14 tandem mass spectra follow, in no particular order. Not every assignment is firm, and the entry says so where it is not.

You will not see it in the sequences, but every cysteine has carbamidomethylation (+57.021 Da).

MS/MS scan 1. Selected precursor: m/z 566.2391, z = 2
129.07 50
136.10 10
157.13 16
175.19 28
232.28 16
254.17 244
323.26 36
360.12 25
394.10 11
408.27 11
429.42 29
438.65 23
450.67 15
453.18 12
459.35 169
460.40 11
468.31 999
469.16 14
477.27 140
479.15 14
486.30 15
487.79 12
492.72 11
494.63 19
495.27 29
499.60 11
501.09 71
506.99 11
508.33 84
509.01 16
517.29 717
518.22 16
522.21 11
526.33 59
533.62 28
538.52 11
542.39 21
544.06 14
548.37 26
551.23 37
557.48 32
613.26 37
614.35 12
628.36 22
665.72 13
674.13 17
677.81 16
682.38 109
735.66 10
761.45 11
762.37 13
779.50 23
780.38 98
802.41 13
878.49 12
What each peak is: none made
Assignment: unidentified

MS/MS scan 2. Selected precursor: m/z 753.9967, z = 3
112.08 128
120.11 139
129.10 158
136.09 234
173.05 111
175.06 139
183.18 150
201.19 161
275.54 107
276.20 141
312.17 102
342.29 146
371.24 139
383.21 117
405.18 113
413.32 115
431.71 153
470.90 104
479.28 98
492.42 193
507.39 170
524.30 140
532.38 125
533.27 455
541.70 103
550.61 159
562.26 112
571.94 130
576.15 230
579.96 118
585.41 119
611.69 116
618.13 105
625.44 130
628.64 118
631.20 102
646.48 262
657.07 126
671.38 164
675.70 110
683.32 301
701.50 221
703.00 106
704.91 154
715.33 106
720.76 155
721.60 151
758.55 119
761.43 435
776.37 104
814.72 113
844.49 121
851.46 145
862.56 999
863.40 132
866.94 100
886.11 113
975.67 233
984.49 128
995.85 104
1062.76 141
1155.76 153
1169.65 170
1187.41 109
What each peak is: 862.56 = y7, 533.27 = y4, 761.43 = y6, 646.48 = y5, 975.67 = y8, 701.50 = b14-H3PO4 2+, 507.39 = b10-H3PO4 2+, 671.38 = b6, 201.19 = b2, 183.18 = b2-H2O, 276.20 = y2, 1062.76 = y9, 524.30 = b5, 120.11 = Imm-F, 175.06 = y1, 863.40 = y7 M+1, 844.49 = y7-H2O, 405.18 = y3, 703.00 = y13-H3PO4 2+
Assignment: SLHGEFSAS[Phospho]DSSLTDIQETR - 65% / SLHGEFSASDS[Phospho]SLTDIQETR - 20% / SLHGEFS[Phospho]ASDSSLTDIQETR - 10%
These differ only in where the modification sits.

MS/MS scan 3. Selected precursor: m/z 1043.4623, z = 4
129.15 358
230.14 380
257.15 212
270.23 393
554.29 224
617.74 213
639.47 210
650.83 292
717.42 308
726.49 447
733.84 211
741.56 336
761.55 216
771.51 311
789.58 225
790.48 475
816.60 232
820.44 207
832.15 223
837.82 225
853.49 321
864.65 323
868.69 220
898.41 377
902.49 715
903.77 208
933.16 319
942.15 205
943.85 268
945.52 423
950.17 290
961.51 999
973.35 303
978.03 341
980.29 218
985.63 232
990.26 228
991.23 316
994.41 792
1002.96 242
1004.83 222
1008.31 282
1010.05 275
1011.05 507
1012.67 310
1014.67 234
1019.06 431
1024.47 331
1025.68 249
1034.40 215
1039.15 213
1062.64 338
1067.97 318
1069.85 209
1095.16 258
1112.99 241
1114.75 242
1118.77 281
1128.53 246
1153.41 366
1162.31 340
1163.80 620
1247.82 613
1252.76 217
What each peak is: 961.51 = y9, 902.49 = y17 2+, 1163.80 = y11 or y23-H3PO4 2+, 1247.82 = y25-H3PO4 2+ or y24 2+, 726.49 = b12 2+, 1019.06 = p-H3PO4 4+, 230.14 = b2, 898.41 = b7, 1162.31 = y22 2+, 1062.64 = y10, 741.56 = b13-H3PO4 2+, 864.65 = y8, 1067.97 = y20 2+, 650.83 = y12 2+, 1118.77 = y21 2+, 1004.83 = b28-H3PO4 3+, 1039.15 = p-H2O 4+, 1069.85 = b19 2+ or y21-H3PO4 2+
Assignment: TQS[Phospho]EESRPQSLQQPATSTTETPAS[Phospho]PAHTTPQTQSTSGR - 40% / TQSEES[Phospho]RPQSLQQPATSTTETPAS[Phospho]PAHTTPQTQSTSGR - 30% / TQSEESRPQS[Phospho]LQQPATSTTETPAS[Phospho]PAHTTPQTQSTSGR - 10%
These differ only in where the modification sits.

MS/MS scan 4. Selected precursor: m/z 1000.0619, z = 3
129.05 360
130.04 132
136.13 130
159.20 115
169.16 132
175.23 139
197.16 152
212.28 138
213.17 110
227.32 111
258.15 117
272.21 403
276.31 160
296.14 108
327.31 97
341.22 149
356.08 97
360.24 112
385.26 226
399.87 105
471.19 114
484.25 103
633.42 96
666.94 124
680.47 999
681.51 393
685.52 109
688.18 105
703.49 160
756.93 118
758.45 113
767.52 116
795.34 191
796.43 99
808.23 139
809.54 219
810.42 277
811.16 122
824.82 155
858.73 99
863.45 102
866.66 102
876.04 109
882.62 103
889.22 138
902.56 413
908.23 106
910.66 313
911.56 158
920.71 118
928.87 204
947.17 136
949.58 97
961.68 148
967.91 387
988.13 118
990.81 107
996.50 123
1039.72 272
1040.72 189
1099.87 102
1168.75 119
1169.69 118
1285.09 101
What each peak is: 680.47 = y6, 272.21 = y2, 681.51 = y6 M+1, 910.66 = y8, 810.42 = b13-H3PO4 2+, 1039.72 = y9, 385.26 = y3, 809.54 = y7, 795.34 = b6, 1040.72 = y9 M+1, 911.56 = y8 M+1, 175.23 = y1, 212.28 = b2, 1168.75 = y10, 159.20 = Imm-W, 484.25 = y4, 796.43 = b6 M+1
Assignment: NPWS[Phospho]DDES[Phospho]KSES[Phospho]DLEETEPVVIPR - 35% / NPWS[Phospho]DDES[Phospho]KS[Phospho]ESDLEETEPVVIPR - 30% / NPWS[Phospho]DDESKS[Phospho]ES[Phospho]DLEETEPVVIPR - 25% / NPWSDDES[Phospho]KS[Phospho]ES[Phospho]DLEETEPVVIPR - 5%
These differ only in where the modification sits.

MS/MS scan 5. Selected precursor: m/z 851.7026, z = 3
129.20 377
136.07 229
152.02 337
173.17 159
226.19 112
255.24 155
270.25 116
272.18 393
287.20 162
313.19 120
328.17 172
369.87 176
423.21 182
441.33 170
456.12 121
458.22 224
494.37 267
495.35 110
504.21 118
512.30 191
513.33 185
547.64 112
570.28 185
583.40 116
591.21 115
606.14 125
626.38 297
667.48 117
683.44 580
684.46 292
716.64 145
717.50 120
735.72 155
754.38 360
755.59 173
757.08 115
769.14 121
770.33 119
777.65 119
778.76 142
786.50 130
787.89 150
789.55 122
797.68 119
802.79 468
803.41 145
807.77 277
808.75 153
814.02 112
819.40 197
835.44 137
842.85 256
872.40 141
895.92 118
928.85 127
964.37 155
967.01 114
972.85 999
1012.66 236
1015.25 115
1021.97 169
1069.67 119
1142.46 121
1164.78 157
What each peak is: none made
Assignment: no reliable match

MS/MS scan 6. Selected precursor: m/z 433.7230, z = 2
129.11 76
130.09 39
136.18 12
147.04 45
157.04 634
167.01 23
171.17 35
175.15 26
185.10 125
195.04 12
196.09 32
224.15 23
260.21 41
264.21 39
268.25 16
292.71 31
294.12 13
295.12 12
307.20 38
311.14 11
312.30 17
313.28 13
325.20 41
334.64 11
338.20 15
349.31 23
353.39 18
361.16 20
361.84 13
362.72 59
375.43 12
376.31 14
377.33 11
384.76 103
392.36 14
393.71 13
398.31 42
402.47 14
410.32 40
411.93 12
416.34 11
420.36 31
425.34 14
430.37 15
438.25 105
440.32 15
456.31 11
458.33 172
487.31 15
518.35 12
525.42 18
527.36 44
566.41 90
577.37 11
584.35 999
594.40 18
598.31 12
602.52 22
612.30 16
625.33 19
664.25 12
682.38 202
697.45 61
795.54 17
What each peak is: 584.35 = y6-H3PO4, 157.04 = a2, 682.38 = y6, 458.33 = y4, 185.10 = b2, 384.76 = p-H3PO4 2+, 129.11 = y1-H2O, 697.45 = y7-H3PO4, 147.04 = y1, 527.36 = y5-H3PO4, 398.31 = y7 2+, 260.21 = y2, 264.21 = y5-H3PO4 2+, 292.71 = y6-H3PO4 2+, 349.31 = y7-H3PO4 2+, 224.15 = b3-H2O, 167.01 = b2-H2O, 311.14 = b4-H3PO4
Assignment: ALGS[Phospho]PTLK - 99%

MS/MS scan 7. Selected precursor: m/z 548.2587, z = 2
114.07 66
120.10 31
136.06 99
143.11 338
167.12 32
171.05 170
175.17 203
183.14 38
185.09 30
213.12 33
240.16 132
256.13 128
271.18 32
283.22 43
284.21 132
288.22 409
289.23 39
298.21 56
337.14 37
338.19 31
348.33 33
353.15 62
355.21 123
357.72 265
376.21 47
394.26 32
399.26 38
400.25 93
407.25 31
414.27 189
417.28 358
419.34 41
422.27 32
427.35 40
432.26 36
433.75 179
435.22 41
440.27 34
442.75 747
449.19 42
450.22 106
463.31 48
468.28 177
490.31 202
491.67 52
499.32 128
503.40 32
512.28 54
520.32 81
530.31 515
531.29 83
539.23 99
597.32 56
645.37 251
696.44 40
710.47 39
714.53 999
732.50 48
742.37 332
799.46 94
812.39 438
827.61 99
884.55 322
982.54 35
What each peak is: 714.53 = y7-H3PO4, 442.75 = y9-H3PO4 2+, 530.31 = b5-H2O, 812.39 = y7, 143.11 = a2, 884.55 = y9-H3PO4, 357.72 = y7-H3PO4 2+, 645.37 = y6, 414.27 = y8-H3PO4 2+, 171.05 = b2, 284.21 = b3, 256.13 = a3, 499.32 = p-H3PO4 2+, 450.22 = b5-H3PO4, 827.61 = y8-H3PO4, 539.23 = p-H2O 2+, 531.29 = b5-H2O M+1, 520.32 = a5, 353.15 = b4-H3PO4, 463.31 = y8 2+, 982.54 = y9
Assignment: LGIS[Phospho]PSENAK - 70%

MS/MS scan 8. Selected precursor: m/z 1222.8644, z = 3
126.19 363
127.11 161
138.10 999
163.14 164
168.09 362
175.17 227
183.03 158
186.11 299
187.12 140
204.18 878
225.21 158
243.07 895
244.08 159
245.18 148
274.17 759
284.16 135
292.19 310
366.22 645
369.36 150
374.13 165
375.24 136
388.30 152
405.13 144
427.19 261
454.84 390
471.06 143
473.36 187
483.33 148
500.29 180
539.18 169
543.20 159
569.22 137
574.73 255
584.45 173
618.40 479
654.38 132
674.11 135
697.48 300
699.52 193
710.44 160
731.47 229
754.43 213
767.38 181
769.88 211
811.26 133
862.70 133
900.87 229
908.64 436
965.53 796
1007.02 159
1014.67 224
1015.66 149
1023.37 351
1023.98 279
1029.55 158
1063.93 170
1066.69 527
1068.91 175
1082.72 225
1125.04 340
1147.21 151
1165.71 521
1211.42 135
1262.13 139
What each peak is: none made
Assignment: unidentified

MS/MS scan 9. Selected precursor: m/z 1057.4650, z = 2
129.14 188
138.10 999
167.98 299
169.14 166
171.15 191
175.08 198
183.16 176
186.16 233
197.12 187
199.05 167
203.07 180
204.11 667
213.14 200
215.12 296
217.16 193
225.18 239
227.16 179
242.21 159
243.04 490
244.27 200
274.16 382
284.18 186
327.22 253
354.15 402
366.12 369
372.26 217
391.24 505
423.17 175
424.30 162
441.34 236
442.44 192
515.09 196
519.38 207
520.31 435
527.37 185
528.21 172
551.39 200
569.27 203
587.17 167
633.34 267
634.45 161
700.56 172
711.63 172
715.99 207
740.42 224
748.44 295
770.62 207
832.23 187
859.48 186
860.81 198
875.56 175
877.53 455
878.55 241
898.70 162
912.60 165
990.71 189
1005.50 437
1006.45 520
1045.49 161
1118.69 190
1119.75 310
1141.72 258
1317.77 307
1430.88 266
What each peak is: 391.24 = y3, 243.04 = b2, 877.53 = y7, 1005.50 = y8, 520.31 = y4, 354.15 = b3-H2O, 215.12 = a2, 748.44 = y6, 633.34 = y5, 878.55 = y7 M+1, 225.18 = b2-H2O, 441.34 = b4-H2O, 372.26 = b3, 569.27 = b5-H2O, 175.08 = y1, 1118.69 = y9, 859.48 = y7-H2O, 587.17 = b5
Assignment: ELESQIS[Phospho]ELQEDLESER - 95%

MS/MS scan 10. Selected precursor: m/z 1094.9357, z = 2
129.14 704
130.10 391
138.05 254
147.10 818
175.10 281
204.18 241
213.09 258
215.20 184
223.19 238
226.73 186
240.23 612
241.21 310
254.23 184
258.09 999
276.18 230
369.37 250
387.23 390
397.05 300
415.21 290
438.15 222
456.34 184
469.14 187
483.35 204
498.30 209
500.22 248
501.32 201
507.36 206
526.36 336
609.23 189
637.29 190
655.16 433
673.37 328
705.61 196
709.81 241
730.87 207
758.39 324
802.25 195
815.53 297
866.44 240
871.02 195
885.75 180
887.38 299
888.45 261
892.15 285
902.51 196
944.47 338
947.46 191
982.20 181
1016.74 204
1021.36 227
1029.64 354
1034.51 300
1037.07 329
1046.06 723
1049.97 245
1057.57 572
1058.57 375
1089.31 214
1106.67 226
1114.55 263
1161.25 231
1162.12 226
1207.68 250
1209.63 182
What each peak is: 258.09 = y2-H2O, 147.10 = y1, 1046.06 = p-H3PO4 2+, 129.14 = y1-H2O, 1057.57 = b9, 1058.57 = b9 M+1, 944.47 = b8, 758.39 = b6, 1034.51 = y9-H3PO4, 887.38 = b7, 500.22 = b4, 276.18 = y2, 483.35 = b4-NH3, 947.46 = y8-H3PO4, 215.20 = a2
Assignment: LEKEEEEGISQES[Phospho]SEEEQ - 40% / LEKEEEEGISQESS[Phospho]EEEQ - 40% / LEKEEEEGIS[Phospho]QESSEEEQ - 15%
These differ only in where the modification sits.

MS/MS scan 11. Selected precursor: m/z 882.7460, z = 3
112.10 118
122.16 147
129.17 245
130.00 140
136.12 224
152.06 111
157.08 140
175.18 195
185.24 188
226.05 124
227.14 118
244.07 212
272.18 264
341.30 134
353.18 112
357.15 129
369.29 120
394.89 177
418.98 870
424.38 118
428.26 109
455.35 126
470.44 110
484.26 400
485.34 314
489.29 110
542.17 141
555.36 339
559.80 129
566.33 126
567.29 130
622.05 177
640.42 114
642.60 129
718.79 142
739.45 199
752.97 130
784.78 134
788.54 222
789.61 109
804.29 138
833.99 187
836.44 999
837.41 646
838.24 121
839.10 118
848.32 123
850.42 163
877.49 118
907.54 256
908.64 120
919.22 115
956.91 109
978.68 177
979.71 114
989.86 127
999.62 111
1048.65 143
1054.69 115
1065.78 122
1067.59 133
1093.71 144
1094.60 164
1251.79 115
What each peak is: 836.44 = y8, 418.98 = y8 2+, 837.41 = y8 M+1, 484.26 = y4, 555.36 = y5, 907.54 = y9, 244.07 = b2, 739.45 = y7, 175.18 = y1, 978.68 = y10, 850.42 = b7, 1093.71 = y11, 157.08 = b3-H3PO4 2+ or y1-H2O, 908.64 = y9 M+1, 369.29 = y3-H2O or b6 2+, 1054.69 = y22 2+, 640.42 = b5, 979.71 = y10 M+1
Assignment: SRS[Phospho]QTPLSTAAASSQDAAPPSAPPDR - 60% / SRSQT[Phospho]PLSTAAASSQDAAPPSAPPDR - 30% / S[Phospho]RSQTPLSTAAASSQDAAPPSAPPDR - 5%
These differ only in where the modification sits.

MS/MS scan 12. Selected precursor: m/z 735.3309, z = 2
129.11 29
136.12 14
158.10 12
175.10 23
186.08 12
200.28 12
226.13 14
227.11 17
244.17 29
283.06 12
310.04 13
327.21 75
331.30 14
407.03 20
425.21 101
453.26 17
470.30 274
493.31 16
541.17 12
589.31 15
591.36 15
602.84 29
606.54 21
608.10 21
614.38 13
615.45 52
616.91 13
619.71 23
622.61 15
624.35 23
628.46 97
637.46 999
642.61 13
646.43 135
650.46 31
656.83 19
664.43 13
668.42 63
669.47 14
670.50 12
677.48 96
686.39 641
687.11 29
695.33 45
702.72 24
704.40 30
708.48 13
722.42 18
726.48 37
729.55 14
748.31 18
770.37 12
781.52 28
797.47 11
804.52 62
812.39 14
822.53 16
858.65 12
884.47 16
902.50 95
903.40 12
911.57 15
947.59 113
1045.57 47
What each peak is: 686.39 = p-H3PO4 2+, 470.30 = y4, 947.59 = y9-H3PO4, 425.21 = b3, 902.50 = b8-H3PO4, 327.21 = b3-H3PO4, 1045.57 = y9, 726.48 = p-H2O 2+, 650.46 = y6-H3PO4, 704.40 = b6-H2O, 244.17 = b2, 175.10 = y1, 624.35 = b6-H3PO4, 903.40 = b8-H3PO4 M+1
Assignment: SRT[Phospho]PSLPT[Phospho]PPTR - 70% / SRT[Phospho]PS[Phospho]LPTPPTR - 25%
These differ only in where the modification sits.

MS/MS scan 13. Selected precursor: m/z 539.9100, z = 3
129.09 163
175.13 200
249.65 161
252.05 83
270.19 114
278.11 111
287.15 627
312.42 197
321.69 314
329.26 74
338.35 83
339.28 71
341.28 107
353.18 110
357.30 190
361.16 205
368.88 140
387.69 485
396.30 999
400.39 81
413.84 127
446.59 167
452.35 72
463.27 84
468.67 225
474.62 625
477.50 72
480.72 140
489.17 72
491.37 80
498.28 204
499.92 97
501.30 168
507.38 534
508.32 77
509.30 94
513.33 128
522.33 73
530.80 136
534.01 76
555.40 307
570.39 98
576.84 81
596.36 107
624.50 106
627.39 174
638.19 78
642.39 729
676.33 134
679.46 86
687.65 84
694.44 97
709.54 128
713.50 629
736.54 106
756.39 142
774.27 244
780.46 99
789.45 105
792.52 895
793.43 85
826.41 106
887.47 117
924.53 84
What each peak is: 792.52 = b6, 642.39 = y6, 713.50 = y7, 507.38 = p-H3PO4 3+, 321.69 = y6 2+, 555.40 = y5, 774.27 = b6-H2O, 361.16 = y3, 498.28 = y4, 175.13 = y1, 357.30 = y7 2+, 129.09 = a1, 413.84 = y8 2+, 270.19 = b2, 353.18 = b5 2+, 826.41 = y8, 694.44 = b6-H3PO4, 793.43 = b6 M+1, 534.01 = p-H2O 3+, 489.17 = b8 2+
Assignment: RLS[Phospho]S[Phospho]TSLASGHSVR - 70% / RLS[Phospho]ST[Phospho]SLASGHSVR - 10% / RLSS[Phospho]T[Phospho]SLASGHSVR - 5% / RLSS[Phospho]TS[Phospho]LASGHSVR - 5%
These differ only in where the modification sits.

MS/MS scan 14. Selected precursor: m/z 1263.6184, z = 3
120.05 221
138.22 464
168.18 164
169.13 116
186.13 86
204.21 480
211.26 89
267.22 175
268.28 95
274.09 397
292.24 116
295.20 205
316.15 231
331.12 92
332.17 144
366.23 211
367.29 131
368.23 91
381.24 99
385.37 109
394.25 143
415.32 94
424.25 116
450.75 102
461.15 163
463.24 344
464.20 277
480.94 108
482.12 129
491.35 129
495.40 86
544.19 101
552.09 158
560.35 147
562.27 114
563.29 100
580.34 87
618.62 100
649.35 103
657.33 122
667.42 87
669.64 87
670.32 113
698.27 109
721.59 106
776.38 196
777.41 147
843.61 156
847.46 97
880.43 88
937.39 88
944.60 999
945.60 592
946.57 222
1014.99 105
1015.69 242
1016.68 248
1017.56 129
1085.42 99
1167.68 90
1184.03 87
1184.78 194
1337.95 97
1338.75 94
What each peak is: none made
Assignment: no peptide assigned

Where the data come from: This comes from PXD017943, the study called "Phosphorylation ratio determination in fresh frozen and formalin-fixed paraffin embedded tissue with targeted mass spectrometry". The biological material was derived from Homo sapiens. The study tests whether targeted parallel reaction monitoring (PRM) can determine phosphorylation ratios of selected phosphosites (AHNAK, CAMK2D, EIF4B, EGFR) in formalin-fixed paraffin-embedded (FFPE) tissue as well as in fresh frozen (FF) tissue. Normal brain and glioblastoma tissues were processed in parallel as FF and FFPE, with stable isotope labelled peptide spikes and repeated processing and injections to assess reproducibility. Spectrometer: Orbitrap Fusion Lumos. Low-resolution MS/MS; allow 0.5 m/z on fragment masses.